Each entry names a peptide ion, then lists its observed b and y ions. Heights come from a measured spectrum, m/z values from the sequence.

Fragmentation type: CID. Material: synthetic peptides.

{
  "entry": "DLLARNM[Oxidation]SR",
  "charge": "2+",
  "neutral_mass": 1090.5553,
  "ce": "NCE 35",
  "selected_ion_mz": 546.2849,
  "x": [175.119, 229.118, 262.118, 262.151, 285.174, 340.169, 342.195, 342.202, 375.687, 409.186, 413.239, 415.713, 432.229, 459.229, 488.771, 523.229, 569.341, 679.330, 683.383, 750.368, 830.419, 917.451],
  "rel_int": [2, 5, 2, 2, 1, 1, 2, 2, 1, 1, 1, 1, 2, 1, 100, 5, 3, 1, 1, 1, 2, 3],
  "ann": ["y1", "b2", "y4++", "y2", "b5++", "y5++", "b6++", "b3", "y6++", "y3", "b4", "b7++", "y7++", "b8++", "y8++", "y4", "b5", "y5", "b6", "y6", "b7", "b8"]
}

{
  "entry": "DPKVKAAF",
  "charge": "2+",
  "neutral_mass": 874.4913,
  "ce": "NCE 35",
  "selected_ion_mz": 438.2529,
  "x": [166.086, 213.087, 220.629, 237.123, 268.166, 284.676, 308.160, 320.195, 332.213, 341.182, 355.713, 380.739, 440.250, 535.324, 568.345, 639.382, 663.419, 710.420, 760.472],
  "rel_int": [1, 1, 1, 1, 1, 1, 1, 1, 3, 1, 1, 100, 1, 4, 1, 1, 1, 1, 1],
  "ann": ["y1", "b2", "b4++", "y2", "y5++", "b5++", "y3", "b6++", "y6++", "b3", "b7++", "y7++", "b4", "y5", "b5", "b6", "y6", "b7", "y7"]
}

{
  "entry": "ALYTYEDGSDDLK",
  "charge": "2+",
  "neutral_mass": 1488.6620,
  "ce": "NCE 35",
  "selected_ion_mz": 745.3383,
  "x": [260.197, 317.656, 348.192, 375.169, 375.224, 449.239, 490.251, 521.222, 577.283, 612.303, 634.304, 653.278, 741.345, 749.331, 856.372, 878.374, 913.394, 1000.426, 1041.437, 1115.453, 1142.485, 1230.480, 1305.548, 1343.564],
  "rel_int": [5, 1, 10, 6, 6, 14, 7, 3, 7, 14, 17, 100, 1, 4, 8, 62, 6, 5, 55, 8, 49, 5, 24, 7],
  "ann": ["y2", "y6++", "b3", "y7++", "y3", "b4", "y4", "y9++", "y5", "b5", "y6", "y11++", "b6", "y7", "b7", "y8", "b8", "b9", "y9", "b10", "y10", "b11", "y11", "b12"]
}

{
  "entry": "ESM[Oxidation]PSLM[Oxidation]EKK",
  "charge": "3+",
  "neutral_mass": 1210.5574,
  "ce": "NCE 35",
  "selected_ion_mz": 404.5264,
  "x": [138.108, 147.113, 202.629, 217.082, 275.208, 276.147, 332.689, 364.117, 376.205, 424.731, 461.170, 498.249, 541.765, 548.202, 551.286, 661.286, 664.370, 808.322, 937.364],
  "rel_int": [1, 1, 1, 1, 1, 2, 7, 1, 3, 100, 1, 3, 1, 1, 1, 1, 1, 1, 1],
  "ann": ["y2++", "y1", "y3++", "b2", "y2", "y4++", "y5++", "b3", "y6++", "y7++", "b4", "y8++", "y9++", "b5", "y4", "b6", "y5", "b7", "b8"]
}

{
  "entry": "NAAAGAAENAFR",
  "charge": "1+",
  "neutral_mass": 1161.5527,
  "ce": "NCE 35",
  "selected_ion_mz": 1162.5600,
  "x": [385.183, 393.224, 456.220, 507.267, 527.257, 636.310, 656.300, 707.347, 770.343, 778.384, 835.406, 841.380, 906.443, 977.480, 988.448, 1048.517],
  "rel_int": [2, 7, 7, 100, 6, 5, 14, 13, 5, 10, 24, 32, 23, 36, 12, 28],
  "ann": ["b5", "y3", "b6", "y4", "b7", "y5", "b8", "y6", "b9", "y7", "y8", "b10", "y9", "y10", "b11", "y11"]
}